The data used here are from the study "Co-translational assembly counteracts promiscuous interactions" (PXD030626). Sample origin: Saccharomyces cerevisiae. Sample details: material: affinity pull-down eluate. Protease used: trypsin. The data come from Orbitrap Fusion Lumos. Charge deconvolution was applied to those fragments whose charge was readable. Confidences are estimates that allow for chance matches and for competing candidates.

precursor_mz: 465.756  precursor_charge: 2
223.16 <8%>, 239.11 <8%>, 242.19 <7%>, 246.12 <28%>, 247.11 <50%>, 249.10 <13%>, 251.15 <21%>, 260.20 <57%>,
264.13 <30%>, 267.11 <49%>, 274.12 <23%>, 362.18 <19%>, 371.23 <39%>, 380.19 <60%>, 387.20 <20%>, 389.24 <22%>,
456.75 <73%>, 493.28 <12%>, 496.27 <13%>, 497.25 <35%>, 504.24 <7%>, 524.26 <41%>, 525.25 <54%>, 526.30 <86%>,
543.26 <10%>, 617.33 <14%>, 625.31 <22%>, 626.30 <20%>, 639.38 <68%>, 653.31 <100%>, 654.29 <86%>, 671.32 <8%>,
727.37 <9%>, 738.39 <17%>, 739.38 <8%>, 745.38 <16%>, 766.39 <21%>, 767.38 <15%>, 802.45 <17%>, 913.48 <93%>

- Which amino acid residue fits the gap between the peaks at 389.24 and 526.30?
  Difference 137.06, in line with histidine (H) (residue mass 137.06).

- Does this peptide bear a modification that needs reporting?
  None.

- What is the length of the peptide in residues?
  7 residues long.

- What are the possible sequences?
    QYLHEIK - 0.99

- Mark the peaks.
  223.16 → internal LH-CO
239.11 → internal HE-CO
242.19 → y2-H2O
249.10 → internal HE-H2O
251.15 → internal LH
260.20 → y2
264.13 → a2
267.11 → internal HE
274.12 → b2-H2O
362.18 → internal LHE-H2O
371.23 → y3-H2O
380.19 → internal LHE
387.20 → b3-H2O
389.24 → y3
456.75 → precursor-H2O²⁺
493.28 → internal LHEI
524.26 → b4-H2O
525.25 → b4-NH3
526.30 → y4
543.26 → internal YLHE
639.38 → y5
653.31 → b5-H2O
654.29 → b5-NH3
671.32 → b5
766.39 → b6-H2O
767.38 → b6-NH3
802.45 → y6